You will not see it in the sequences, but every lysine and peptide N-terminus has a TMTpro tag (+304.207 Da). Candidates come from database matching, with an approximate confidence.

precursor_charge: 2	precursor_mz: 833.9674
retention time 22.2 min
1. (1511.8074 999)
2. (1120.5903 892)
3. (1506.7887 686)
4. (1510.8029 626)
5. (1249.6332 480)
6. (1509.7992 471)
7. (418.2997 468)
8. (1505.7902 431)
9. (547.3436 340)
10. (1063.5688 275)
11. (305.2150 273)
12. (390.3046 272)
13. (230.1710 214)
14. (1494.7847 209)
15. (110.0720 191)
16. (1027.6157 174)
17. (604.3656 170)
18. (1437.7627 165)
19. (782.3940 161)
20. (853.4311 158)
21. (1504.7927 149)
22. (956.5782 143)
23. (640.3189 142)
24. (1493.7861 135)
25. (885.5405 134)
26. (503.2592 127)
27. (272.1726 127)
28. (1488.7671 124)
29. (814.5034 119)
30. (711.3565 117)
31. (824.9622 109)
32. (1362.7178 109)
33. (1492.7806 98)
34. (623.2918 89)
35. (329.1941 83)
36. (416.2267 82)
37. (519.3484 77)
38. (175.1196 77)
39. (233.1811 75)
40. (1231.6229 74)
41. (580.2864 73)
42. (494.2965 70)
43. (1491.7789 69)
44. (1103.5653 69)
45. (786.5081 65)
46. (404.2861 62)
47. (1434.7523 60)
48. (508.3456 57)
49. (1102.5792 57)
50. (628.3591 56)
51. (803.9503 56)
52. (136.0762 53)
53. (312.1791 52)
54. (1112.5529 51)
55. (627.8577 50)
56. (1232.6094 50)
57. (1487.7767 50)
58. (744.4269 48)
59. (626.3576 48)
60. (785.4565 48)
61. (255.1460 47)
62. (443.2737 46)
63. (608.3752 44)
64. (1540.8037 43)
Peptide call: LEGPLAAAHSSGPR [0.99]
Modified residues: only the fixed ones
Formula: C66[13C]7H120N20[15N]2O22
Calculated monoisotopic mass: 1665.9123 Da
Precursor error: +4.8 ppm
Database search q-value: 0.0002
From protein: Aspartate dehydrogenase domain-containing protein (Aspdh, Q9DCQ2)
Residues: 163-176
Taxon: Mus musculus
Observed mass: 1665.920 Da
Order taken from the database: P4-L5
Ion assignments:
* 110.0720 = H immonium
* 175.1196 = y1
* 255.1460 = y2-NH3
* 272.1726 = y2
* 305.2150 = cleaved tag
* 329.1941 = y3
* 390.3046 = a1
* 416.2267 = y4
* 418.2997 = b1
* 503.2592 = y5
* 519.3484 = a2
* 547.3436 = b2
* 604.3656 = b3
* 623.2918 = y6-NH3
* 626.3576 = b10++
* 640.3189 = y6
* 711.3565 = y7
* 782.3940 = y8
* 786.5081 = a5
* 814.5034 = b5
* 824.9622 = parent-H2O++
* 853.4311 = y9
* 885.5405 = b6
* 956.5782 = b7
* 1027.6157 = b8
* 1063.5688 = y11
* 1102.5792 = y12-H2O
* 1103.5653 = y12-NH3
* 1120.5903 = y12
* 1231.6229 = y13-H2O
* 1232.6094 = y13-NH3
* 1249.6332 = y13

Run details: Species sampled: Mus musculus. Sample details: run type: fraction series; material: liver; fraction: 40. Proteolysis was carried out with trypsin. Mass spectrometer: Orbitrap Exploris 480. Fragmentation method: HCD.